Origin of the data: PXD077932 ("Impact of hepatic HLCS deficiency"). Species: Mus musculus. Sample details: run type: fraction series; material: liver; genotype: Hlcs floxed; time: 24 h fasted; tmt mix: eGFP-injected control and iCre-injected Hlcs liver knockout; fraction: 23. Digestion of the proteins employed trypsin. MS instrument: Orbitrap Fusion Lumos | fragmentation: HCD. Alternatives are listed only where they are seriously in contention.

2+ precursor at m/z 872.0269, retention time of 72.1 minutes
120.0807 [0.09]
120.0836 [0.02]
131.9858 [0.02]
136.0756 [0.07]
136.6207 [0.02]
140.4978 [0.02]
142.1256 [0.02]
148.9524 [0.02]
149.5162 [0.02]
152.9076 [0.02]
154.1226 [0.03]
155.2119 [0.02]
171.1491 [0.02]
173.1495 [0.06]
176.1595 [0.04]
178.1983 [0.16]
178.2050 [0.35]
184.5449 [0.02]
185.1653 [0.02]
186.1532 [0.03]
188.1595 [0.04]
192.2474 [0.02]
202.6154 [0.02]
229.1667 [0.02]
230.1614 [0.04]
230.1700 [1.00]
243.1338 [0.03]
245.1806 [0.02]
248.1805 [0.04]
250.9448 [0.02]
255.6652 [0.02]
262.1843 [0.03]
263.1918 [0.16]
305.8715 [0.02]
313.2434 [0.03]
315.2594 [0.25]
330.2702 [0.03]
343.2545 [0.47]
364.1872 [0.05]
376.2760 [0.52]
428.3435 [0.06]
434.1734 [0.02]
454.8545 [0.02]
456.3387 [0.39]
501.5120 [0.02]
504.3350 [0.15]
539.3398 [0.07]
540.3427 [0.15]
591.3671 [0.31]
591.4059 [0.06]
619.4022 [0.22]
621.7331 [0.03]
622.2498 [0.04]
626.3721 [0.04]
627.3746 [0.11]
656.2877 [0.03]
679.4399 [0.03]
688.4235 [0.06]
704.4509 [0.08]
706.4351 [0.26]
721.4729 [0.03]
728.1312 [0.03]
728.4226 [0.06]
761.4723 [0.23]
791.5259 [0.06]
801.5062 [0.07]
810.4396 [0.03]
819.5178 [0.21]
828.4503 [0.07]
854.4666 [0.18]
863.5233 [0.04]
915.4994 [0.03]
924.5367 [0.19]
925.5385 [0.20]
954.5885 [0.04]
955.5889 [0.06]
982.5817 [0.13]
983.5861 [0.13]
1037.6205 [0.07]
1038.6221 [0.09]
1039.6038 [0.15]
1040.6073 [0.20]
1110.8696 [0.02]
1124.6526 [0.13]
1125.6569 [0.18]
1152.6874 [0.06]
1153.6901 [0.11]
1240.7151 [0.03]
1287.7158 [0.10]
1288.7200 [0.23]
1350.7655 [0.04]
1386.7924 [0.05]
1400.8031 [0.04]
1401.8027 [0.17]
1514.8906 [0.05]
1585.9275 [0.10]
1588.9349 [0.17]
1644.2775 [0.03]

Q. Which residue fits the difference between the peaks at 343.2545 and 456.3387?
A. The separation is 113.0842, consistent with leucine or isoleucine (L/I) at residue mass 113.0841.

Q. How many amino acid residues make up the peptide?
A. Residue count: 11.

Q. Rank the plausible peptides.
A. (+229.16)-LLYSLYGISQK(+229.16) (confidence 99%)

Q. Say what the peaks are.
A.
mz,ion
230.1700,cleaved tag
376.2760,y1
343.2545,b1
456.3387,b2
591.3671,y3
706.4351,b4
315.2594,a1
761.4723,y5
619.4022,b3
819.5178,b5
925.5385,y6 M+1
924.5367,y6
1039.6038,b7
504.3350,y2
983.5861,b6 M+1
982.5817,b6
1124.6526,y8
1287.7158,y9
704.4509,y4
136.0756,immonium Y
1037.6205,y7
801.5062,b5-H2O
591.4059,a3
1152.6874,b8
688.4235,b4-H2O
791.5259,a5
428.3435,a2
364.1872,int LYS
1400.8031,y10
954.5885,a6

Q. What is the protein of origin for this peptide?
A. Peroxisomal acyl-coenzyme A oxidase 1 (Acox1, Q9R0H0), residues 560 to 570; it is shared, with other genes numbering 1.

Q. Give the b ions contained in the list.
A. b1, b2, b3, b4, b5, b6, b7 and b8.